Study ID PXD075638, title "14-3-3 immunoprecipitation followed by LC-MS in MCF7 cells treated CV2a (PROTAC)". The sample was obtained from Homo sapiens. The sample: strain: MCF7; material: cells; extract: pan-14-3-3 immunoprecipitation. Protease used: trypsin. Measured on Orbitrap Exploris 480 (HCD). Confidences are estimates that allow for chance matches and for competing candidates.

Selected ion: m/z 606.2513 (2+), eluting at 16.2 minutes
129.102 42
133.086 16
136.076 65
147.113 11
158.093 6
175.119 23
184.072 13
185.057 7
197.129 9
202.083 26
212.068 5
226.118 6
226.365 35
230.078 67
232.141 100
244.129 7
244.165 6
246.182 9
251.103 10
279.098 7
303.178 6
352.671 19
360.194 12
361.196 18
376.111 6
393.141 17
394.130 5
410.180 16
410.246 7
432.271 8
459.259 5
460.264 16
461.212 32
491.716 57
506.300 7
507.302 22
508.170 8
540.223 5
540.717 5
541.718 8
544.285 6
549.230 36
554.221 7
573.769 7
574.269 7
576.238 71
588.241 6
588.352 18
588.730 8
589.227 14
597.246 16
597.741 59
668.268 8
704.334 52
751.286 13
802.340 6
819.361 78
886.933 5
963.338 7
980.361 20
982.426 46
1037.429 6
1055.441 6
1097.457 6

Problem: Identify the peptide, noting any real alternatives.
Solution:
1) NDYDKDNDGR: 99%

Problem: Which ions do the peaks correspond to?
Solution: 136.076 imm. Y | 158.093 y1-NH3 | 175.119 y1 | 202.083 a2 | 212.068 b2-H2O | 230.078 b2 | 232.141 y2 | 244.129 int(DK) | 251.103 int(DY-CO) | 279.098 int(DY) | 352.671 y6++ | 376.111 b3-NH3 | 393.141 b3 | 410.180 y7++ | 461.212 y4 | 491.716 y8++ | 508.170 b4 | 540.223 y9-H2O++ | 540.717 y9-NH3++ | 549.230 y9++ | 576.238 y5 | 597.246 prec-H2O++ | 597.741 prec-NH3++ | 704.334 y6 | 751.286 b6 | 802.340 y7-NH3 | 819.361 y7 | 963.338 b8-NH3 | 980.361 b8 | 982.426 y8 | 1097.457 y9

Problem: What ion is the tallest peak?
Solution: Peak m/z 232.141 -> y2: the last 2 residues (GR), charge 1+.

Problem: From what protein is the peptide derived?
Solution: Reticulocalbin-2 (RCN2, Q14257), residues 237 to 246.

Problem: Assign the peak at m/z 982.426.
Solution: m/z 982.426, ion y8, the last 8 residues (YDKDNDGR), charge 1+.

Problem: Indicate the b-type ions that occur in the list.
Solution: b2, b3, b4, b6 and b8.